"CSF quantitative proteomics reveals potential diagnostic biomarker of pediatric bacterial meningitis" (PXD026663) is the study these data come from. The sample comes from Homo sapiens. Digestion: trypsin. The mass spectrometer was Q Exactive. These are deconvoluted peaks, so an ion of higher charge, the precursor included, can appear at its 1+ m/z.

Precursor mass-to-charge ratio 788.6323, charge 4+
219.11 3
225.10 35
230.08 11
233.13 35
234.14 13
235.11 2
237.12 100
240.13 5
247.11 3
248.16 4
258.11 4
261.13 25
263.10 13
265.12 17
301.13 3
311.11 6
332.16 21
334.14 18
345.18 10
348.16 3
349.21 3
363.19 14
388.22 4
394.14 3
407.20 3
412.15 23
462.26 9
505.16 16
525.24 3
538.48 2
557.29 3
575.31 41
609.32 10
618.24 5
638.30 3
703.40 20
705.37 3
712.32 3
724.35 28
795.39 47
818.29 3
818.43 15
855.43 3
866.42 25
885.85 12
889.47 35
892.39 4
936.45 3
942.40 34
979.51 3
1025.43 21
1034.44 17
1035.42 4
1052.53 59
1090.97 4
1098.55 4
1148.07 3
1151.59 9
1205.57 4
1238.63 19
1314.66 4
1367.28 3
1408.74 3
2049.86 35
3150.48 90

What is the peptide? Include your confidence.
1) TYM[+15.9949]LAFDVNDEKNWGLSVYADKPETTK (very strong, 99%)

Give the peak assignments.
237.12 is a2 | 247.11 is b2-H2O | 248.16 is y2 | 265.12 is b2 | 332.16 is internal M[+15.9949]LA | 334.14 is internal AFD | 348.16 is b3-CH4SO | 349.21 is y3 | 394.14 is b3-H2O | 412.15 is b3 | 525.24 is b4 | 557.29 is y5-H2O | 575.31 is y5 | 703.40 is y6 | 818.43 is y7 | 889.47 is y8 | 892.39 is b15-NH3++ | 1052.53 is y9 | 1151.59 is y10 | 1238.63 is y11 | 1408.74 is y13

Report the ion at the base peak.
The signal at m/z 237.12 corresponds to a2, namely the first 2 residues (TY), charge 1+, minus CO.